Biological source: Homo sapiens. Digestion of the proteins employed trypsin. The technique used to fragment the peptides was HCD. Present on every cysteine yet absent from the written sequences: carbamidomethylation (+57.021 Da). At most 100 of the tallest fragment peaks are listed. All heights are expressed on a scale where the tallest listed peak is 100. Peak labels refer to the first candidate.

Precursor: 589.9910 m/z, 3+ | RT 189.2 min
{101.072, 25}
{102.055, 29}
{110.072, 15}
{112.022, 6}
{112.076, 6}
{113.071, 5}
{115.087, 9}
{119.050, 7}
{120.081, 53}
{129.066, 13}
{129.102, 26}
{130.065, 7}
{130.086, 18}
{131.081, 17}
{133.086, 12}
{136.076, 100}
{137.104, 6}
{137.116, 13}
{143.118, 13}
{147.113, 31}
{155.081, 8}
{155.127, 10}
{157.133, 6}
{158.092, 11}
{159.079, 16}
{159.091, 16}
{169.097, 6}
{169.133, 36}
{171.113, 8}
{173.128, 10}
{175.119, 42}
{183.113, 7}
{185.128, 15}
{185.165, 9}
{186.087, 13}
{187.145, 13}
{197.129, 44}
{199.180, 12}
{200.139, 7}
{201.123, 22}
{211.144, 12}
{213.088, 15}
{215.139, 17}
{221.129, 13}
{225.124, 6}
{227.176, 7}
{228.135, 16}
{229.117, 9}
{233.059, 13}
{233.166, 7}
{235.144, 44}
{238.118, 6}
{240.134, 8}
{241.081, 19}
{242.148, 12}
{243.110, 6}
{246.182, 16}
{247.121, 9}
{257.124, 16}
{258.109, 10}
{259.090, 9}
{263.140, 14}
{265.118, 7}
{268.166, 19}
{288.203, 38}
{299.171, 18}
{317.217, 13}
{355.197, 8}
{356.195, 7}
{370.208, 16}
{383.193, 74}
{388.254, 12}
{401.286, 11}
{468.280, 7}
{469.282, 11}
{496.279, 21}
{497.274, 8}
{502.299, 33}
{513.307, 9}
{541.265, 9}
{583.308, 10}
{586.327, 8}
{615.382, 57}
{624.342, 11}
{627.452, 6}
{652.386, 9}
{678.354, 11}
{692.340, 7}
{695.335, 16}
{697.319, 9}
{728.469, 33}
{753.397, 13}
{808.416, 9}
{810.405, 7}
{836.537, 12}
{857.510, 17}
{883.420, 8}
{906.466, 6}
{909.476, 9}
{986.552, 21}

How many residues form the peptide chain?
The peptide has 17 residues.

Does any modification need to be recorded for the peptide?
No modification to report.

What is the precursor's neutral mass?
Neutral mass = 3 × (m/z − 1.00728) = 1766.951 Da.

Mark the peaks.
y1 +K 147.113, y2 +V 246.182, y3 +A 317.217, y4 +A 388.254, y5 +N 502.299, y6 +L 615.382, y7 +I 728.469, y8 +E 857.510, y9 +E 986.552, b2 +AS 159.079, b4 +PV 355.197, b6 +AD 541.265, y1-H2O 129.102, y1-NH3 130.086, b3-H2O 238.118, a2 131.081, a3 228.135, int AAV 242.148, int NAA 257.124, int PVA 268.166, int LNA 299.171, int NAAV 356.195, int LNAA 370.208, int PVAD 383.193, int PVADI 496.279, Q immonium 101.072, E immonium 102.055

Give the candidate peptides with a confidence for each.
ASPVADIQEEILNAAVK
Match confidence: 99%
Alternative assignments: none in contention

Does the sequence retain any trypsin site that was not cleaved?
The peptide contains none.